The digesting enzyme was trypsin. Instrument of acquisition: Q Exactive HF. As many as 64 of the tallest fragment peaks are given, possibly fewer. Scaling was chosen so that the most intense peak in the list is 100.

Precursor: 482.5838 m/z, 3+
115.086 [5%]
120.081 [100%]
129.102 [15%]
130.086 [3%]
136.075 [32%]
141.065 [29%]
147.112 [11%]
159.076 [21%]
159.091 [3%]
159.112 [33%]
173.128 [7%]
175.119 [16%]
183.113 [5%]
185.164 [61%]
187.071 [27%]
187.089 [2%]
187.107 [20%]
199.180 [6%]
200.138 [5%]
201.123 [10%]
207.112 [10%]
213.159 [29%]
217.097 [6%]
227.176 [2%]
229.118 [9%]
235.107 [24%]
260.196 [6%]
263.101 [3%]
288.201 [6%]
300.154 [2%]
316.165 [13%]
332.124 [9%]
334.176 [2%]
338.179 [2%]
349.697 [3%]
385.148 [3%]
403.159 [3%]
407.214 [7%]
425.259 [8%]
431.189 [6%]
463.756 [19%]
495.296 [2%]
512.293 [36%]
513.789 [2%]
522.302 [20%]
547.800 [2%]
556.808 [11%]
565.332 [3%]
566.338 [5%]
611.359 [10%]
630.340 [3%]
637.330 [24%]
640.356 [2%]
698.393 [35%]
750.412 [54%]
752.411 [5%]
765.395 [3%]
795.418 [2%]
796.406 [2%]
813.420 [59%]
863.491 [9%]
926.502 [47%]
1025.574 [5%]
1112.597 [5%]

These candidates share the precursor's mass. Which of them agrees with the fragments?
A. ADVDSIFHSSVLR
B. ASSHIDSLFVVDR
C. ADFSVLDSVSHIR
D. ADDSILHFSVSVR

C

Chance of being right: 99%
Fragment matches: 120.08 -> Imm-F; 159.08 -> a2; 159.11 -> internal-SV-CO; 175.12 -> y1; 187.07 -> b2; 187.11 -> internal-SV; 201.12 -> internal-LD-CO; 207.11 -> internal-FS-CO; 217.10 -> internal-FS-H2O; 229.12 -> internal-LD; 235.11 -> internal-FS; 263.10 -> internal-DF; 288.20 -> y2; 316.17 -> internal-FSV-H2O; 334.18 -> internal-FSV; 349.70 -> y6^2+; 403.16 -> b4-H2O; 407.21 -> y7^2+; 425.26 -> y3; 463.76 -> y8^2+; 512.29 -> y4; 547.80 -> y10-H2O^2+; 556.81 -> y10^2+; 611.36 -> y5; 630.34 -> y11^2+; 698.39 -> y6; 813.42 -> y7; 926.50 -> y8; 1025.57 -> y9; 1112.60 -> y10
Probably co-isolated: VLLDALYR, charge 2, m/z 481.79; its peaks: 213.16 -> b2; 338.18 -> y2; 522.30 -> y4; 637.33 -> y5; 750.41 -> y6; 863.49 -> y7